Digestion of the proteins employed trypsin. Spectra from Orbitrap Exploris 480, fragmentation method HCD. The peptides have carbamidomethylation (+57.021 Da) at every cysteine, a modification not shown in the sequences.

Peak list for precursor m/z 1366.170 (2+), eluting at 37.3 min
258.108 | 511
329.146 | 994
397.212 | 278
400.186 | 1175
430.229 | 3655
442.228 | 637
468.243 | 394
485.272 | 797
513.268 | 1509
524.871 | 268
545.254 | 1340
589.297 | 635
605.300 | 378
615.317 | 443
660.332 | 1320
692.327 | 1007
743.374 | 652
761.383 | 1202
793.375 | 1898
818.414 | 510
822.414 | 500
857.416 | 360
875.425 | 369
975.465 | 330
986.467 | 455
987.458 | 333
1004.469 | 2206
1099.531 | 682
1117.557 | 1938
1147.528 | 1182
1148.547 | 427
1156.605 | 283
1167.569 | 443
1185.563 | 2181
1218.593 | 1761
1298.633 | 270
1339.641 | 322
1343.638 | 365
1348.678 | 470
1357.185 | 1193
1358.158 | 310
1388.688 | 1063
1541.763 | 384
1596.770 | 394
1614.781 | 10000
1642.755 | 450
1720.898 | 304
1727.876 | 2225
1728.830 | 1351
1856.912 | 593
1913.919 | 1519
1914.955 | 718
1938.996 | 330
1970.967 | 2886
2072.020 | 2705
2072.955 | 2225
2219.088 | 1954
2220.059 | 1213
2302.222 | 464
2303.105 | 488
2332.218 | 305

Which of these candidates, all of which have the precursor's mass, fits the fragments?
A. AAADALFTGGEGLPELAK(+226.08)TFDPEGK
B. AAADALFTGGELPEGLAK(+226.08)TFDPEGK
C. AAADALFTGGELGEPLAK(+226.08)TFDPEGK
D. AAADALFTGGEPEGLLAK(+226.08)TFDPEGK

B, AAADALFTGGELPEGLAK(+226.08)TFDPEGK.

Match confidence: 90%
Interpreted peaks: 258.108 is internal-AAD, 329.146 is b4+, 400.186 is b5+, 430.229 is y4+, 468.243 is internal-PEGLA, 485.272 is a6+, 513.268 is b6+, 545.254 is y5+, 660.332 is b7+, 692.327 is y6+, 743.374 is b8-H2O+, 761.383 is b8+, 793.375 is y7+, 818.414 is b9+, 822.414 is internal-PEGLAK(+226.08), 857.416 is b10-H2O+, 875.425 is b10+, 986.467 is b11-H2O+, 1004.469 is b11+, 1099.531 is b12-H2O+, 1117.557 is b12+, 1147.528 is y8+, 1218.593 is y9+, 1343.638 is b14+, 1357.185 is p-H2O++, 1388.688 is y11+, 1596.770 is y13-H2O+, 1614.781 is y13+, 1727.876 is y14+, 1856.912 is y15+, 1913.919 is y16+, 1938.996 is b18+, 1970.967 is y17+, 2072.020 is y18+, 2219.088 is y19+